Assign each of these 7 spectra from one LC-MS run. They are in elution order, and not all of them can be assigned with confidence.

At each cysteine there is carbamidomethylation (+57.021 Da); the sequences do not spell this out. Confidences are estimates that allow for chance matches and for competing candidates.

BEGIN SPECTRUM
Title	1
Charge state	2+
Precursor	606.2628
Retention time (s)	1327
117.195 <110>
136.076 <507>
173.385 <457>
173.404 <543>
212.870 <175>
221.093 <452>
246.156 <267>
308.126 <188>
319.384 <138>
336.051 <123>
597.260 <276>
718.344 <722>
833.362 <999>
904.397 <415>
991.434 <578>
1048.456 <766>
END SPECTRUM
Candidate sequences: {"YGSADLEDDAR": 0.99}
Mods: none | Precursor mass error: +0.7 ppm | Matched intensity: 77% | Backbone bonds with an ion: 6 of 10 | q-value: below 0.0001 | Protein match: Guanidinobutyrase (gbh, A0A0D8FTS3) | Residues: 191-201 | Observed mass: 1210.511 Da | Termini: one end was not made by the enzyme
Peak annotations:
- 136.076: Imm-Y
- 221.093: b2
- 246.156: y2
- 308.126: b3
- 597.260: precursor-H2O^2+
- 718.344: y6
- 833.362: y7
- 904.397: y8
- 991.434: y9
- 1048.456: y10

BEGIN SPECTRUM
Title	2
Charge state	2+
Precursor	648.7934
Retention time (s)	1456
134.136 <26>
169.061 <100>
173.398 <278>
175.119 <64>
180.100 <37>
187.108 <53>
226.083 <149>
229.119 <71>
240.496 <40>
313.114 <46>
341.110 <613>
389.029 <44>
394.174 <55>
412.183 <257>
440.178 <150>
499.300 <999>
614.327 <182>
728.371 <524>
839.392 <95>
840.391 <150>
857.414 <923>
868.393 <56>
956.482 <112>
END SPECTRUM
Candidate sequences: {"AN[-17.0265]GDVENDPNLR": 0.75, "something unlisted": 0.25}
Observed mass: 1295.572 Da
Peak annotations:
- 169.061: b2
- 175.119: y1
- 226.083: b3
- 229.119: int. VE
- 313.114: a4
- 341.110: b4
- 412.183: a5
- 440.178: b5
- 499.300: y4
- 614.327: y5
- 728.371: y6
- 840.391: y7-NH3
- 857.414: y7
- 956.482: y8

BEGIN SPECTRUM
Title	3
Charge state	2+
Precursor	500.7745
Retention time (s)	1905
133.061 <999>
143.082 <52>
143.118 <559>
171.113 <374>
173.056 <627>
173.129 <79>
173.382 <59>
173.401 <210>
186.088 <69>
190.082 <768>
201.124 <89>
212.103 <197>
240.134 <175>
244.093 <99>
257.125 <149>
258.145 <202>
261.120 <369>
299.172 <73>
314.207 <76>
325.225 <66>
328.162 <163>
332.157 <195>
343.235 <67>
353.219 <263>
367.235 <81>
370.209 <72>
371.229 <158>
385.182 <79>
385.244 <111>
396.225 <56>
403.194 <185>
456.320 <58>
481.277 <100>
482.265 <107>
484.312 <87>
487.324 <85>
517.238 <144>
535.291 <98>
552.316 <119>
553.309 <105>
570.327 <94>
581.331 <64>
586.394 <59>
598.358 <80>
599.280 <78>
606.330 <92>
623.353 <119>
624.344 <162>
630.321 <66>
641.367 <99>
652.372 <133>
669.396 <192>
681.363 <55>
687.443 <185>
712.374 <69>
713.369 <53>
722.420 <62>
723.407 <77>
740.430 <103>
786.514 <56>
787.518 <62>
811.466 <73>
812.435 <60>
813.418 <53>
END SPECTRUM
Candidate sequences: {"AVSLLNAAAGN": 0.99}
Mods: none | Precursor mass error: -0.5 ppm | Matched intensity: 72% | Backbone bonds with an ion: 9 of 10 | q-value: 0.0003 | Protein match: Uncharacterized protein (FEAC_24950, A0A0D8FU75) | Residues: 127-137 | Observed mass: 999.534 Da | Termini: one end was not made by the enzyme
Peak annotations:
- 133.061: y1
- 143.082: int. AA
- 143.118: a2
- 171.113: b2
- 173.056: y2-NH3
- 173.129: int. SL-CO
- 186.088: int. NA
- 190.082: y2
- 201.124: int. SL
- 240.134: b3-H2O
- 244.093: y3-NH3
- 257.125: int. NAA
- 258.145: b3
- 261.120: y3
- 299.172: int. LNA
- 314.207: int. SLL
- 328.162: int. NAAA
- 332.157: y4
- 343.235: a4
- 353.219: b4-H2O
- 370.209: int. LNAA
- 371.229: b4
- 403.194: y5
- 456.320: a5
- 484.312: b5
- 517.238: y6
- 581.331: b6-NH3
- 598.358: b6
- 630.321: y7
- 652.372: b7-NH3
- 669.396: b7
- 722.420: b8-H2O
- 723.407: b8-NH3
- 740.430: b8
- 811.466: b9
- 813.418: y9-NH3

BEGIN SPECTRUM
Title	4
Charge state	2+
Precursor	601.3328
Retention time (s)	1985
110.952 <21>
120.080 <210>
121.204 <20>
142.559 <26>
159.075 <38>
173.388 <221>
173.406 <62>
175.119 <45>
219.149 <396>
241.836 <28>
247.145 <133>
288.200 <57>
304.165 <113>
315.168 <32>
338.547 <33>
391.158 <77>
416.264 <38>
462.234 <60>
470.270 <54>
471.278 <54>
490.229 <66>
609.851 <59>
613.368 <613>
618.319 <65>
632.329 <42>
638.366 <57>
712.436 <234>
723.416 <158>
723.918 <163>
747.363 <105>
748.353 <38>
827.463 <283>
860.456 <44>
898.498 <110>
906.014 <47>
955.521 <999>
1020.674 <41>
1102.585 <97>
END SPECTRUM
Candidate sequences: {"VFGADVPVELR": 0.99}
Mods: none | Precursor mass error: +0.6 ppm | Matched intensity: 71% | Backbone bonds with an ion: 8 of 10 | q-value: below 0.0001 | Protein match: Malate dehydrogenase (mdh, A0A0D8FV66) | Residues: 29-39 | Observed mass: 1200.651 Da | Termini: one end was not made by the enzyme
Peak annotations:
- 120.080: Imm-F
- 175.119: y1
- 219.149: a2
- 247.145: b2
- 288.200: y2
- 304.165: b3
- 391.158: int. FGAD
- 462.234: a5
- 490.229: b5
- 613.368: y5
- 712.436: y6
- 827.463: y7
- 898.498: y8
- 955.521: y9
- 1102.585: y10

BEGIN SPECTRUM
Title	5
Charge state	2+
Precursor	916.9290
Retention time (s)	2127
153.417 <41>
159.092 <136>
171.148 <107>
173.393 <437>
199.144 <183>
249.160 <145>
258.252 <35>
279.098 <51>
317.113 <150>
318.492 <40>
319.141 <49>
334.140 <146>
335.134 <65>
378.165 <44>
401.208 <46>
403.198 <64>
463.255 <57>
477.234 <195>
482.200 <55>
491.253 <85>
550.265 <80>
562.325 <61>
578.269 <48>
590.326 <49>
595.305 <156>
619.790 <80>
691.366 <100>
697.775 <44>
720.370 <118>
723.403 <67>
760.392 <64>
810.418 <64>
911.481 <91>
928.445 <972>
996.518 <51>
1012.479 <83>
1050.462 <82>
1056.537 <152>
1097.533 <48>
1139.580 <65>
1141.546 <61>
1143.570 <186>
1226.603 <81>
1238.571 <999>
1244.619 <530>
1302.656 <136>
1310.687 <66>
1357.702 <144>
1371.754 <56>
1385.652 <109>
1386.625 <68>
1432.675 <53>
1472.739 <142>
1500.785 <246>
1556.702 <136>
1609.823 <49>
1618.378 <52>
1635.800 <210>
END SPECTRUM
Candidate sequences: {"LYGNFPEYQ[+0.9840]RYPDLG": 0.80, "something unlisted": 0.20}
Observed mass: 1831.843 Da
Peak annotations:
- 249.160: a2
- 319.141: int. GNF
- 335.134: int. YGN
- 401.208: y4
- 578.269: b5-NH3
- 619.790: y10^2+
- 720.370: y6
- 1012.479: y8
- 1238.571: y10
- 1385.652: y11
- 1432.675: b11
- 1556.702: y13

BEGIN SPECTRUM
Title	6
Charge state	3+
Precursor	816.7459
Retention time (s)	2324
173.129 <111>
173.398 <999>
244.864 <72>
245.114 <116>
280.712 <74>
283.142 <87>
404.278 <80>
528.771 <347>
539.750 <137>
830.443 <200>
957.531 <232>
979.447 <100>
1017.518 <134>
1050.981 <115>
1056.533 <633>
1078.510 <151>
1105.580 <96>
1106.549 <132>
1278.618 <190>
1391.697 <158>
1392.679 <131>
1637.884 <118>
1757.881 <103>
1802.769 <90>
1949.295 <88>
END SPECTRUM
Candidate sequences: {"SIPLHWDGTVGDLPEGIDGAIER selected as M+1": 0.60, "something unlisted": 0.40}
Observed mass: 2447.216 Da (M+1 peak)
Peak annotations:
- 173.129: a2
- 528.771: y10^2+
- 830.443: y8
- 1056.533: y10
- 1106.549: b10
- 1278.618: b12
- 1391.697: b13

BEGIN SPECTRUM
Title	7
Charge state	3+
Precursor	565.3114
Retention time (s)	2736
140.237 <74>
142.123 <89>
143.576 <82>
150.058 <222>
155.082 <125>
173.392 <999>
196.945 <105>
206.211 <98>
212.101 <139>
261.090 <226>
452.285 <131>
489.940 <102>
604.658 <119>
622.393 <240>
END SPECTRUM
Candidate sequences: {"GPVVVGIIEGPAQVVEM": 0.90}
Mods: none | Precursor mass error: +0.2 ppm | Matched intensity: 34% | Backbone bonds with an ion: 4 of 16 | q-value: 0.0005 | Protein match: Nucleoside diphosphate kinase (ndk, A0A0D8FYY3) | Residues: 68-84 | Observed mass: 1692.912 Da | Termini: one end was not made by the enzyme
Peak annotations:
- 150.058: y1
- 155.082: b2
- 261.090: y2-H2O
- 452.285: b5
- 622.393: b7

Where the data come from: In terms of species, the sample is from Ferrimicrobium acidiphilum DSM 19497. Recorded for this sample: run type: fraction series; strain: DSM 19497; material: cells; fraction: basic reverse phase fraction 10. Cleavage enzyme: trypsin. The spectra come from Orbitrap Fusion, and fragmentation was by HCD.